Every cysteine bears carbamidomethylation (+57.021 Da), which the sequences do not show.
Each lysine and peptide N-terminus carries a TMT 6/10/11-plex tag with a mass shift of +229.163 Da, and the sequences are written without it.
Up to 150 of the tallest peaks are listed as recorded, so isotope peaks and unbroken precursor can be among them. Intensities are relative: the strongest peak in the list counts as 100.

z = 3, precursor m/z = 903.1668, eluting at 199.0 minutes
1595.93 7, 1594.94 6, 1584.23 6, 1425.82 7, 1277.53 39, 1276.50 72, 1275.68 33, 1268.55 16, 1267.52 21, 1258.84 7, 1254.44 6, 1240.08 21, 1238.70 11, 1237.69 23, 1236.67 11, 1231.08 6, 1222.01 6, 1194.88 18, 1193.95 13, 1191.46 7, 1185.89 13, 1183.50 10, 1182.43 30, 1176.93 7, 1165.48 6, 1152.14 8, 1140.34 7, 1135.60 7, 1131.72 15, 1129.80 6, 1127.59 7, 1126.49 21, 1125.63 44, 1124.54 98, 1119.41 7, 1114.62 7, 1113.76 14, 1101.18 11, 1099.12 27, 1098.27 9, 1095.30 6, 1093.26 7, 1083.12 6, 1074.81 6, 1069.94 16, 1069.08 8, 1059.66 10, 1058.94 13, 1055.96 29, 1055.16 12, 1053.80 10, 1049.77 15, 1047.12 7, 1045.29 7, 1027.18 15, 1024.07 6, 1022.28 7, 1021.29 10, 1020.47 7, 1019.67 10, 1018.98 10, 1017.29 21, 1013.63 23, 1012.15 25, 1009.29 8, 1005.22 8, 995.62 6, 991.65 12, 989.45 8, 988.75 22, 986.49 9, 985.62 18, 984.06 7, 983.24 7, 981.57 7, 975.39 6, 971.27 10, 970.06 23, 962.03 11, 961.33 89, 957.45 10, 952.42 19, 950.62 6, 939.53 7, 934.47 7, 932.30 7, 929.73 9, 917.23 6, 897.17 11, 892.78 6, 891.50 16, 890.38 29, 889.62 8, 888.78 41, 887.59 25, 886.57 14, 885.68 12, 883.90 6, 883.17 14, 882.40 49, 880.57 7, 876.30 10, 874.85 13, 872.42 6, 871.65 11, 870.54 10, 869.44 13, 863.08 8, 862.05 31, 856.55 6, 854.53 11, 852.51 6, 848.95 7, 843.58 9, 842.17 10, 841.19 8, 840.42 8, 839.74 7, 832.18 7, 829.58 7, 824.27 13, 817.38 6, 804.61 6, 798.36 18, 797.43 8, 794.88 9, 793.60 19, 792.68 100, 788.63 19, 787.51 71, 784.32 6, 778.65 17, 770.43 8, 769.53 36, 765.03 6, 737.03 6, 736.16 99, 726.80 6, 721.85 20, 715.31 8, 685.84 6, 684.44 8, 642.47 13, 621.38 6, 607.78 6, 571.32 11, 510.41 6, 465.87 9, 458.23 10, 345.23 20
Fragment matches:
769.53,y6
1124.54,y9
1237.69,y10
1594.94,y11
798.36,y11++
862.05,y12++
961.33,y14++
1018.98,y15++
1069.08,y16++
1182.43,y18++
345.23,b1
458.23,b2
571.32,b3
787.51,b5
886.57,b6
985.62,b7
1113.76,b8
736.16,b9++
1584.23,b10
792.68,b10++
841.19,b11++
970.06,b13++
1185.89,b17++
1267.52,b18++
880.57,y7-H2O
770.43,y6 isotope
788.63,b5 isotope
986.49,b7 isotope
1114.62,b8 isotope
1238.70,y10 isotope
1595.93,y11 isotope
Interpretation: DILTDVVQKLPEETTQTYR (confidence 99%)
PTMs: only the fixed ones
Molecular formula: C114[13C]8H201N27[15N]2O39
Calculated mass: 2706.4846 Da
Precursor error: -2.2 ppm
Cleavages seen: 14 of 18
Source protein: Aldehyde oxidase 1 (Aox1, Q9Z0U5)
Position in protein: 316-334
Organism: Rattus norvegicus
Precursor neutral mass: 2706.479 Da

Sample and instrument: Biological source: Rattus norvegicus. Sample details: strain: Han Wistar (RjHan:WI); time: 12 weeks on diet; diet: CDAA and CSAA animals mixed in one TMT plex. Cleaved with trypsin. MS2 spectra: CID, acquired on Orbitrap Fusion Lumos. Low-resolution MS/MS; allow 0.5 m/z on fragment masses.